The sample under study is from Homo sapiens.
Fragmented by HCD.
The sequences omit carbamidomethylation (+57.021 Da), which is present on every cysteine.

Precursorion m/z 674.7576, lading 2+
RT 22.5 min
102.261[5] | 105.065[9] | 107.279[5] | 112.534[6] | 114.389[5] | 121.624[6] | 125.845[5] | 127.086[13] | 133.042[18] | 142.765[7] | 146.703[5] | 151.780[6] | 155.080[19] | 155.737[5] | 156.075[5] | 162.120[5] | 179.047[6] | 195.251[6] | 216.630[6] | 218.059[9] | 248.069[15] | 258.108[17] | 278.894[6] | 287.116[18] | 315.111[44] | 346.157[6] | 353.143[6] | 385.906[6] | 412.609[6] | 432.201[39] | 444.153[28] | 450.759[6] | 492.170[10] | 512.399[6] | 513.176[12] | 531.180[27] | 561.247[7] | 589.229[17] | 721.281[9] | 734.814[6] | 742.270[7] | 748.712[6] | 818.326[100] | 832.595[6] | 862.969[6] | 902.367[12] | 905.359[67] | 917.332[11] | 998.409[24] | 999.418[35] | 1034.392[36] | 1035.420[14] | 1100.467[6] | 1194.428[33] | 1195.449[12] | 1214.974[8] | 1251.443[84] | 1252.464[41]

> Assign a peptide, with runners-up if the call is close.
{"PGCESPCEPRC": 0.99}

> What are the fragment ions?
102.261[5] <unknown> | 105.065[9] <unknown> | 107.279[5] <unknown> | 112.534[6] <unknown> | 114.389[5] <unknown> | 121.624[6] <unknown> | 125.845[5] <unknown> | 127.086[13] <a2> | 133.042[18] <immonium C(cam)> | 142.765[7] <unknown> | 146.703[5] <unknown> | 151.780[6] <unknown> | 155.080[19] <b2> | 155.737[5] <unknown> | 156.075[5] <unknown> | 162.120[5] <unknown> | 179.047[6] <y1> | 195.251[6] <unknown> | 216.630[6] <unknown> | 218.059[9] <internal GC> | 248.069[15] <unknown> | 258.108[17] <unknown> | 278.894[6] <unknown> | 287.116[18] <a3> | 315.111[44] <b3> | 346.157[6] <unknown> | 353.143[6] <unknown> | 385.906[6] <unknown> | 412.609[6] <unknown> | 432.201[39] <y3> | 444.153[28] <b4> | 450.759[6] <unknown> | 492.170[10] <unknown> | 512.399[6] <unknown> | 513.176[12] <b5-H2O> | 531.180[27] <b5> | 561.247[7] <y4> | 589.229[17] <unknown> | 721.281[9] <y5> | 734.814[6] <unknown> | 742.270[7] <unknown> | 748.712[6] <unknown> | 818.326[100] <y6> | 832.595[6] <unknown> | 862.969[6] <unknown> | 902.367[12] <unknown> | 905.359[67] <y7> | 917.332[11] <unknown> | 998.409[24] <unknown> | 999.418[35] <unknown> | 1034.392[36] <y8> | 1035.420[14] <unknown> | 1100.467[6] <unknown> | 1194.428[33] <y9> | 1195.449[12] <unknown> | 1214.974[8] <unknown> | 1251.443[84] <y10> | 1252.464[41] <unknown>

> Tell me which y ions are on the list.
y1, y3, y4, y5, y6, y7, y8, y9 and y10.

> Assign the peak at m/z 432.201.
Peak m/z 432.201 -> y3: the last 3 residues (PRC), charge 1+.